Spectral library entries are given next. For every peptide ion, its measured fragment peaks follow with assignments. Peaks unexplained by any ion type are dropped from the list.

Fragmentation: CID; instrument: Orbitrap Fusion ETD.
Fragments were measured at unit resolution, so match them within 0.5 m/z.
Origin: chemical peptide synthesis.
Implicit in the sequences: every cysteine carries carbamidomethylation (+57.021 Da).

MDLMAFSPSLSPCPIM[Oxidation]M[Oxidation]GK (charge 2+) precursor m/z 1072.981
Ion at 708.31, int. 18.1 <y6>; Ion at 709.31, int. 29.2 <b6>; Ion at 778.30, int. 13.7 <b7-H2O>; Ion at 796.36, int. 22.6 <b7>; Ion at 797.29, int. 9.0 <b7 M+1>;
Ion at 893.47, int. 8.7 <b8 or y16^2+>; Ion at 965.38, int. 62.7 <y8>; Ion at 966.42, int. 34.9 <y8 M+1>; Ion at 1052.38, int. 79.0 <y9>; Ion at 1053.44, int. 43.7 <y9 M+1>;
Ion at 1064.26, int. 22.1 <precursor-H2O^2+>; Ion at 1093.51, int. 13.2 <b10>; Ion at 1162.48, int. 12.1 <b11-H2O>; Ion at 1163.44, int. 10.7 <b11-H2O M+1>; Ion at 1180.47, int. 26.5 <b11>;
Ion at 1181.48, int. 16.9 <b11 M+1>; Ion at 1349.54, int. 100.0 <y12>; Ion at 1350.54, int. 70.8 <y12 M+1>; Ion at 1436.59, int. 52.4 <y13>; Ion at 1437.59, int. 53.4 <b13>;
Ion at 1438.57, int. 21.7 <b13 M+1>; Ion at 1583.67, int. 18.2 <y14>; Ion at 1584.68, int. 14.4 <y14 M+1>
Assignment confidence: 99%

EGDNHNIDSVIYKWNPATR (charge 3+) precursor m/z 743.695
Ion at 427.19, int. 12.6 <y4-NH3>; Ion at 436.94, int. 11.6 <y7^2+>; Ion at 444.18, int. 36.9 <y4>; Ion at 518.44, int. 39.5 <y8^2+>; Ion at 532.41, int. 11.8 <b10-H2O^2+>;
Ion at 535.25, int. 11.8 <b5-H2O>; Ion at 541.26, int. 12.0 <b10^2+ or y5-NH3>; Ion at 558.27, int. 38.0 <y5>; Ion at 559.32, int. 15.7 <y5 M+1>; Ion at 575.04, int. 13.0 <y9^2+>;
Ion at 605.59, int. 25.1 <y15^3+>; Ion at 667.96, int. 100.0 <y11^2+>; Ion at 700.64, int. 43.9 <y18^3+>; Ion at 725.54, int. 58.9 <y12^2+>; Ion at 737.75, int. 91.6 <precursor-H2O^3+>;
Ion at 781.88, int. 14.3 <y13^2+>; Ion at 827.55, int. 18.2 <b14-H2O^2+>; Ion at 839.08, int. 49.5 <y14^2+>; Ion at 872.41, int. 35.7 <y7>; Ion at 873.43, int. 16.7 <y7 M+1>;
Ion at 877.32, int. 24.7 <b8-H2O>; Ion at 884.57, int. 14.3 <b15-H2O^2+>; Ion at 893.54, int. 13.7 <b15^2+>; Ion at 895.33, int. 17.8 <b8>; Ion at 907.58, int. 14.9 <y15^2+>;
Ion at 1035.52, int. 34.8 <y8>; Ion at 1036.51, int. 20.3 <y8 M+1>; Ion at 1063.41, int. 21.4 <b10-H2O>; Ion at 1064.39, int. 13.6 <b10-H2O M+1>; Ion at 1081.37, int. 12.2 <b10>;
Ion at 1194.51, int. 21.6 <b11>; Ion at 1339.52, int. 17.9 <b12-H2O>; Ion at 1340.58, int. 13.9 <b12-H2O M+1>; Ion at 1357.51, int. 16.8 <b12>
Assignment confidence: 99%

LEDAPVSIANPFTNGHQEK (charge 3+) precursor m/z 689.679
Ion at 243.10, int. 7.3 <b2>; Ion at 429.11, int. 9.2 <b4>; Ion at 621.99, int. 9.0 <y11^2+>; Ion at 652.34, int. 80.8 <y18^3+>; Ion at 722.12, int. 7.9 <y13^2+>;
Ion at 820.06, int. 70.6 <y15^2+>; Ion at 855.59, int. 8.8 <y16^2+>; Ion at 913.19, int. 100.0 <y17^2+>; Ion at 960.49, int. 5.6 <y8>; Ion at 968.49, int. 5.8 <y18-H2O^2+>;
Ion at 977.67, int. 13.2 <y18^2+>
Assignment confidence: 98%

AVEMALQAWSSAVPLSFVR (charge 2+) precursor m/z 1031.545
Ion at 421.21, int. 1.3 <y3>; Ion at 508.25, int. 2.0 <y4>; Ion at 718.41, int. 100.0 <y6>; Ion at 719.39, int. 13.6 <y6 M+1>; Ion at 814.38, int. 2.9 <b8>;
Ion at 817.47, int. 11.3 <y7>; Ion at 818.43, int. 1.5 <y7 M+1>; Ion at 888.51, int. 3.8 <y8>; Ion at 975.50, int. 5.4 <y9>; Ion at 976.49, int. 1.1 <y9 M+1>;
Ion at 983.48, int. 3.3 <b9-NH3>; Ion at 984.57, int. 1.3 <b9-NH3 M+1>; Ion at 1000.40, int. 5.4 <b9>; Ion at 1062.51, int. 6.5 <y10>; Ion at 1063.51, int. 1.6 <y10 M+1>;
Ion at 1087.59, int. 3.0 <b10>; Ion at 1156.47, int. 1.8 <b11-H2O>; Ion at 1174.52, int. 2.1 <b11>; Ion at 1227.54, int. 6.9 <b12-H2O>; Ion at 1245.52, int. 7.1 <b12>;
Ion at 1246.56, int. 1.8 <b12 M+1>; Ion at 1248.60, int. 4.8 <y11>; Ion at 1249.63, int. 1.6 <y11 M+1>; Ion at 1319.62, int. 2.8 <y12>; Ion at 1326.57, int. 8.1 <b13-H2O>;
Ion at 1344.59, int. 62.0 <b13>; Ion at 1345.57, int. 17.9 <b13 M+1>; Ion at 1554.67, int. 2.4 <b15>; Ion at 1641.75, int. 1.7 <b16>
Assignment confidence: 99%